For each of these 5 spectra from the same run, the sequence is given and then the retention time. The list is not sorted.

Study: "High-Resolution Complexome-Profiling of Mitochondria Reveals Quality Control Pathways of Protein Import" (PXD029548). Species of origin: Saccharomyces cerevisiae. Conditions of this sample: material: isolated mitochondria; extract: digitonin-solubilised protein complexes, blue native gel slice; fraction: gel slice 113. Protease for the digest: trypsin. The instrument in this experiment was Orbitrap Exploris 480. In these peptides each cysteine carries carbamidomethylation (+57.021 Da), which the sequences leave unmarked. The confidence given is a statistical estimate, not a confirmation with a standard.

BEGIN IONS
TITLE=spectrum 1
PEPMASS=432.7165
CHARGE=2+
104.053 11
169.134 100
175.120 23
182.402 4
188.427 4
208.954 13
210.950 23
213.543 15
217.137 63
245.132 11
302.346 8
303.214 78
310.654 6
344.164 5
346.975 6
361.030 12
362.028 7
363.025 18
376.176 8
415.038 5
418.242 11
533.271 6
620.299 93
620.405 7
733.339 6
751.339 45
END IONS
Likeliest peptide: LMSDDKR (confidence 99%)
Interpreted peaks:
104.053: imm(M)
175.120: y1
217.137: a2
245.132: b2
303.214: y2
310.654: y5++
376.176: y6++
418.242: y3
533.271: y4
620.299: y5
733.339: y6-H2O
751.339: y6
RT (min): 16.8

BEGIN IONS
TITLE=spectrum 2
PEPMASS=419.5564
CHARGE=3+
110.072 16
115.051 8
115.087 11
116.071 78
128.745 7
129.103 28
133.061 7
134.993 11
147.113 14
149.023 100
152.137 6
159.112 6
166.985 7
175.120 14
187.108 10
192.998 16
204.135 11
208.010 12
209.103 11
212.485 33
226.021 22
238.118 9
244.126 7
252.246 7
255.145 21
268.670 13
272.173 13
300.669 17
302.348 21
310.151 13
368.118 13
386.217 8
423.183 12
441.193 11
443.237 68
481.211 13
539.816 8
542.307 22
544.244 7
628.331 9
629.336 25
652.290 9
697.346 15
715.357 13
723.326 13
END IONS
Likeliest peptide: GGM(ox)RPLSVGNPR (confidence 99%)
Interpreted peaks:
115.051: b2
175.120: y1
255.145: y2-NH3
272.173: y2
386.217: y3
443.237: y4
542.307: y5
628.331: b6
629.336: y6
697.346: b7-H2O
715.357: b7
Looks chimeric with: AHTMPNAP (2+, m/z 419.70): y1 116.071, y2 187.108, b2 209.103, b3 310.151, b4 441.193, b6 652.290, b7 723.326
RT (min): 35.3

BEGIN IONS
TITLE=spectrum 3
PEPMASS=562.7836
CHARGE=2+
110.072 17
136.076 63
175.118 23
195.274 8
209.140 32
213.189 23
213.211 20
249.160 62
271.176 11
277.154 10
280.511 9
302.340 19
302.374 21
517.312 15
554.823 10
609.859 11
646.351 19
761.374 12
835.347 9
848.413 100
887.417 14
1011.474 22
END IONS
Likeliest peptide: IYSDEATGLR (confidence 99%)
Interpreted peaks:
136.076: imm(Y)
175.118: y1
249.160: a2
271.176: y2-NH3
277.154: b2
517.312: y5
646.351: y6
761.374: y7
848.413: y8
1011.474: y9
RT (min): 48.3

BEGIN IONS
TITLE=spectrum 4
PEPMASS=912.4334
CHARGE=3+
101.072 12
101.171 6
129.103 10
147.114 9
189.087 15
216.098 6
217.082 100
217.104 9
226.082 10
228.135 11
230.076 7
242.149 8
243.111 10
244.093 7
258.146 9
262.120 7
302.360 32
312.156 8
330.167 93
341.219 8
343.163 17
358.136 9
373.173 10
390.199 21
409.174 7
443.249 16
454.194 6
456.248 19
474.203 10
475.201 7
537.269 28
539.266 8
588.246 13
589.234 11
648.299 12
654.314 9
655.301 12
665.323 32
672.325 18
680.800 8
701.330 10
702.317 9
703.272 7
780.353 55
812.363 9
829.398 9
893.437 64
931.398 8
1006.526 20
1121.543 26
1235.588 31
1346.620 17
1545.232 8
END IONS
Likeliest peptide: SELLNDPTM(ox)QNLQNDILDQFNEK (confidence 99%)
Interpreted peaks:
101.072: imm(Q)
129.103: y1-H2O
147.114: y1
189.087: a2
216.098: internal-DQ-CO
217.082: b2
228.135: internal-LN
230.076: internal-ND
242.149: internal-LQ
243.111: internal-QN
244.093: internal-DQ
258.146: y2-H2O
262.120: internal-FN
312.156: b3-H2O
330.167: b3
341.219: internal-LLN
343.163: internal-LND
358.136: internal-QND
373.173: y3-NH3
390.199: y3
443.249: b4
456.248: internal-LLND
474.203: internal-PTM(ox)Q
537.269: y4
588.246: internal-PTM(ox)QN
648.299: y5-NH3
654.314: b6-H2O
655.301: b6-NH3
665.323: y5
672.325: b6
701.330: internal-PTM(ox)QNL
780.353: y6
893.437: y7
1006.526: y8
1121.543: y9
1235.588: y10
1346.620: y11-NH3
RT (min): 103.8

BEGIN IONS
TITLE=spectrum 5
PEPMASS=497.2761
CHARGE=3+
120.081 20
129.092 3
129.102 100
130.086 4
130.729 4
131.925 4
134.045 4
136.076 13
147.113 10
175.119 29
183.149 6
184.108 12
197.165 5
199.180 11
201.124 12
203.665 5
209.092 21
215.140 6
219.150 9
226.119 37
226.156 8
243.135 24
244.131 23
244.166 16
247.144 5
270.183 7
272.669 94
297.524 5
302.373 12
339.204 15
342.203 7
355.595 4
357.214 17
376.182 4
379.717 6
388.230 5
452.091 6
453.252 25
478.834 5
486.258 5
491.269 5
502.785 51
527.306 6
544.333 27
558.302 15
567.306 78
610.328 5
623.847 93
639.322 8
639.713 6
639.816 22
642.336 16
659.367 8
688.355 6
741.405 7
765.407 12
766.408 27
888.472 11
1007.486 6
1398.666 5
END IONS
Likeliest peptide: DKLEVFVDGGVRR (confidence 99%)
Interpreted peaks:
120.081: imm(F)
175.119: y1
215.140: internal-LE-CO
219.150: internal-VF-CO
226.119: b2-H2O
243.135: internal-LE
244.131: b2
247.144: internal-VF
272.669: y5++
339.204: b3-H2O
342.203: internal-LEV
357.214: b3
379.717: y7++
453.252: y8++
486.258: b4
491.269: precursor-H2O+++
502.785: y9++
527.306: y5-NH3
544.333: y5
558.302: y10-H2O++
567.306: y10++
623.847: y11++
642.336: y6-NH3
659.367: y6
741.405: y7-NH3
888.472: y8-NH3
RT (min): 65.0